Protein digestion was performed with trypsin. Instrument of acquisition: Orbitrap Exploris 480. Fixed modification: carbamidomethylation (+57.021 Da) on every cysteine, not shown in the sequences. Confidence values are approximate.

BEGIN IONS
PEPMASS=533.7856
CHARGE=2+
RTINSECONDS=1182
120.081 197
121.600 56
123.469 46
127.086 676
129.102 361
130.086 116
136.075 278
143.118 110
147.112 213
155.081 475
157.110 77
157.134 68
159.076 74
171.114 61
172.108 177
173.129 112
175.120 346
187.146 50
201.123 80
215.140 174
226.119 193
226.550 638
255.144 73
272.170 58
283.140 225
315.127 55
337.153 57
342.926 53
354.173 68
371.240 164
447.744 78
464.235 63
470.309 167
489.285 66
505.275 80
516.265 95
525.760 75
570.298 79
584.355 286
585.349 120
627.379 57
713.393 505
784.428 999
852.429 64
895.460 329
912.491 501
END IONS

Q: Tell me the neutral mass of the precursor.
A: It is 1065.557 Da, since (m/z − 1.00728) × 2 gives that value.

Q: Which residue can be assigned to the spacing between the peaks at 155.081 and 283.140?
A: Gap: 128.059 | Match: glutamine (Q) | Residue mass: 128.059

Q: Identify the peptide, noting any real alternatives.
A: GPQAENVRPV
How sure: 0.99
Competing matches: -

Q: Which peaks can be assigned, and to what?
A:
127.086 → a2
155.081 → b2
215.140 → y2
226.119 → int(PQ)
255.144 → a3
283.140 → b3
315.127 → int(AEN)
337.153 → b4-NH3
354.173 → b4
371.240 → y3
447.744 → y8-H2O++
470.309 → y4
505.275 → y9++
584.355 → y5
713.393 → y6
784.428 → y7
852.429 → b8
895.460 → y8-NH3
912.491 → y8

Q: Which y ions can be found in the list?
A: y2, y3, y4, y5, y6, y7, y8 and y9.

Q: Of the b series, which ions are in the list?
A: b2, b3, b4 and b8.

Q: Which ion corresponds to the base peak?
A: Ion y7 is the peak at m/z 784.428: the last 7 residues (AENVRPV), charge 1+.

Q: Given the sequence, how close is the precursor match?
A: Since the calculated m/z is 533.7856, the error works out to -0.1 ppm.